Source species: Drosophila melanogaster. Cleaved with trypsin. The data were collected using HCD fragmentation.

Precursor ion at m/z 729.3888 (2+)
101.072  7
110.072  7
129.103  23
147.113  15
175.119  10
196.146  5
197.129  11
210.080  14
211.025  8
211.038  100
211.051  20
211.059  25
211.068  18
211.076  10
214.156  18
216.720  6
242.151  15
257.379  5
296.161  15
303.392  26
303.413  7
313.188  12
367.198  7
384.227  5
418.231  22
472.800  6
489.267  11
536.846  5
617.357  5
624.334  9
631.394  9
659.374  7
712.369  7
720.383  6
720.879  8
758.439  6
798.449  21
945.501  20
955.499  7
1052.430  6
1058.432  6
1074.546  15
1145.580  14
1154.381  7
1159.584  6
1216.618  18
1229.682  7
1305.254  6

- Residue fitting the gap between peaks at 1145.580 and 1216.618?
  For a gap of 71.038, the match is alanine (A), with residue mass 71.037.

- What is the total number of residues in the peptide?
  Its length is 15 residues.

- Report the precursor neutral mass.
  Neutral mass: 1456.763 Da; formula: (m/z − 1.00728) × 2.

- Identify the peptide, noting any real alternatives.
  QLAAEGEAAKAPSSK [99%]

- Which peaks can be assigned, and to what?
  101.072: a1, 129.103: y1-H2O, 147.113: y1, 214.156: a2, 242.151: b2, 296.161: b3-NH3, 313.188: b3, 367.198: b4-NH3, 384.227: b4, 418.231: y4, 489.267: y5, 617.357: y6, 720.383: precursor-H2O 2+, 720.879: precursor-H2O 2+ 13C, 945.501: y10, 1074.546: y11, 1145.580: y12, 1216.618: y13